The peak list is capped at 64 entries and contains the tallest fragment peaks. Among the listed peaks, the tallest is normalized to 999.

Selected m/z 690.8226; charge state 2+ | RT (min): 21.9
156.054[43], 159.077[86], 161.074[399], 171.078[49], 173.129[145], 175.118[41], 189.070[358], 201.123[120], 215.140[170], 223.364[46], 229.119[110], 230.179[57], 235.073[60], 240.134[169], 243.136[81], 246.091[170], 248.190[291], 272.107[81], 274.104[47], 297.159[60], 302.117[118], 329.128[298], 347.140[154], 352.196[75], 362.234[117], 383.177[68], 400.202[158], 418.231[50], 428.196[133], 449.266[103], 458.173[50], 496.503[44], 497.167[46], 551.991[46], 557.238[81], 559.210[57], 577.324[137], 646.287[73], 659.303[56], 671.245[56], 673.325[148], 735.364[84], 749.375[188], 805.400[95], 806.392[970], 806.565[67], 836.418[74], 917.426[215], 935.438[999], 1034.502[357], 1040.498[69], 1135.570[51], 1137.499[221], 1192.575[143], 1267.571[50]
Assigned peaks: 248.190 -> y2, 362.234 -> y3, 449.266 -> y4, 577.324 -> y5, 749.375 -> y7, 806.392 -> y8, 935.438 -> y9, 1034.502 -> y10, 1192.575 -> y12, 189.070 -> b2, 246.091 -> b3, 347.140 -> b4, 230.179 -> y2-H2O, 917.426 -> y9-H2O, 329.128 -> b4-H2O, 428.196 -> b5-H2O, 557.238 -> b6-H2O, 161.074 -> a2, 159.077 -> internal GT, 173.129 -> internal TV-CO, 201.123 -> internal TV, 229.119 -> internal VE
Possible identities:
1. GMGTVEGGDQSNPK(+4.03) - secure, 99%
Modified residues: a SILAC label on K14
Elemental formula: C54H85[2H]4N17O23S
Mass error: +1.3 ppm
Protein match: Treacle protein (TCOF1, Q13428)
Observed mass: 1379.631 Da

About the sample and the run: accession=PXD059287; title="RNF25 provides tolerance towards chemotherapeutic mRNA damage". Sample: Homo sapiens. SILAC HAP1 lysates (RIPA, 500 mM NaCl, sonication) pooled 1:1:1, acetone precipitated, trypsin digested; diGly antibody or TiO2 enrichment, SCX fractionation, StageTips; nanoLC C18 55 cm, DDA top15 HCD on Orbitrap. Sample conditions: strain: HAP1; material: cells; dose: 5 µM; time: 4 hours; extract: diGly (ubiquitin remnant) peptide enrichment. The digest was prepared with trypsin. MS/MS on Q Exactive Plus, fragmentation by HCD.